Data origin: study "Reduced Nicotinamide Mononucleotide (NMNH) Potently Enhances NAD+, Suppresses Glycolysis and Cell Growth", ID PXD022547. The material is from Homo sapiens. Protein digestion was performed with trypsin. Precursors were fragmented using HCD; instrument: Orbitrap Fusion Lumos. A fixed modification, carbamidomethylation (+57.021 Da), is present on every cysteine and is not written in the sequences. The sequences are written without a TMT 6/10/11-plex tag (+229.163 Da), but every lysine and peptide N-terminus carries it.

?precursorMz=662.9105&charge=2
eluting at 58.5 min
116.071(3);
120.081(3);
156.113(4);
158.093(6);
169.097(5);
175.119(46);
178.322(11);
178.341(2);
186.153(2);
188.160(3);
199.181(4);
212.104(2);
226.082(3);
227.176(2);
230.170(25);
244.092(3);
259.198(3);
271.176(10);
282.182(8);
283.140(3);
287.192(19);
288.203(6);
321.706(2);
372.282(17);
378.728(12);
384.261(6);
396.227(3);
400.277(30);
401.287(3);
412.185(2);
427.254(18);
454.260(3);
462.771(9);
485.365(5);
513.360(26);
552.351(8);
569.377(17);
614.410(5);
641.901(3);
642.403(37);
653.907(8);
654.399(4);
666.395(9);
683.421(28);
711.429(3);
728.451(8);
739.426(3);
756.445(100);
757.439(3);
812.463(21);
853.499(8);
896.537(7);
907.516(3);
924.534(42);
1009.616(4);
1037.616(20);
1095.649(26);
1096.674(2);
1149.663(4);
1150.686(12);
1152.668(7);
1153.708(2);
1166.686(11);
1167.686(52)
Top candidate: GLIENPALLR 99%
Modifications: only the fixed ones | Formula: C57[13C]4H106N15[15N]O16 | Precursor error: -1.0 ppm | Explained intensity: 74% | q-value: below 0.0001 | Taxon: Homo sapiens | Observed mass: 1323.806 Da | Residues the ladder does not order: none
Matched peaks:
y1-17: 158.093
internal-PA: 169.097
y1: 175.119
internal-LI-28: 199.181
internal-NP: 212.104
internal-EN-18: 226.082
internal-LI: 227.176
tag ion: 230.170
internal-EN: 244.092
a1: 259.198
y2-17: 271.176
internal-PAL: 282.182
internal-NPA: 283.140
b1: 287.192
y2: 288.203
a2: 372.282
y3-17: 384.261
internal-NPAL: 396.227
b2: 400.277
y3: 401.287
internal-ENPA: 412.185
a3: 485.365
b3: 513.360
y5-17: 552.351
y5: 569.377
a4: 614.410
b4: 642.403
precursor-18^2: 653.907
precursor-17^2: 654.399
y6-17: 666.395
y6: 683.421
a5: 728.451
b5-17: 739.426
b5: 756.445
y7: 812.463
b6: 853.499
a7: 896.537
b7-17: 907.516
b7: 924.534
b8: 1037.616